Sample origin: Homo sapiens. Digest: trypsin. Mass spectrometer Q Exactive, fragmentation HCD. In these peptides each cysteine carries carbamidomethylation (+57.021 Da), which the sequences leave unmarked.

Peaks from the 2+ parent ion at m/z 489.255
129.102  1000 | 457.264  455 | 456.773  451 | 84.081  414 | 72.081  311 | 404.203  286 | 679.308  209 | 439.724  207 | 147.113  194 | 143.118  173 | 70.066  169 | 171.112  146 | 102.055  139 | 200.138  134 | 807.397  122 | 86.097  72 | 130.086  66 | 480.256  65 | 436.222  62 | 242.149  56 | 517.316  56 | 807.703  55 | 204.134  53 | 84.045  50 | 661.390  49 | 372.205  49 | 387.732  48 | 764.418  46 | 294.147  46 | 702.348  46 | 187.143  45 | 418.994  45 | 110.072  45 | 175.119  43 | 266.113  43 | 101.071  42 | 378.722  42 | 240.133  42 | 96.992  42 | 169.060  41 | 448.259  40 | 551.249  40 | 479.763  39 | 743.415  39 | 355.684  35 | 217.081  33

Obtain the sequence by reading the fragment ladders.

Taking the precursor at m/z 489.255 with its charge of 2+, we get a neutral mass of 976.495 Da.

y series, C-terminal residue first, counted from water plus a proton (19.018):
y1 147.113: +128.095 = K
y2 294.147: +147.034 = M(+15.99)
y4 436.222: +142.075 = possibly A + A
y5 551.249: +115.027 = D
y6 679.308: +128.059 = Q
y7 807.397: +128.089 = K
Last y -> MH+ (whole peptide): 170.11 = a gap that fits A + V, or G + L/I (order open)

From these steps alone: [170.11 Da]KQD[142.075 Da]M(ox)K.

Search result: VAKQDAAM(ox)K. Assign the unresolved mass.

170.11 = VA (calculated 170.106)
142.075 = AA (calculated 142.074)
Calculated mass 976.501 Da; observed 976.495 Da.

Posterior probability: 90%
Peak identities:
- y1-H2O, 129.10
- imm(K-NH3), 84.08
- imm(V), 72.08
- y7^2, 404.20
- y6, 679.31
- y8^2, 439.72
- y1, 147.11
- a2, 143.12
- b2, 171.11
- y7, 807.40
- y1-NH3, 130.09
- precursor-H2O^2, 480.26
- y4, 436.22
- imm(Q-NH3), 84.05
- y7-CH4SO^2, 372.21
- y2, 294.15
- imm(Q), 101.07
- y5, 551.25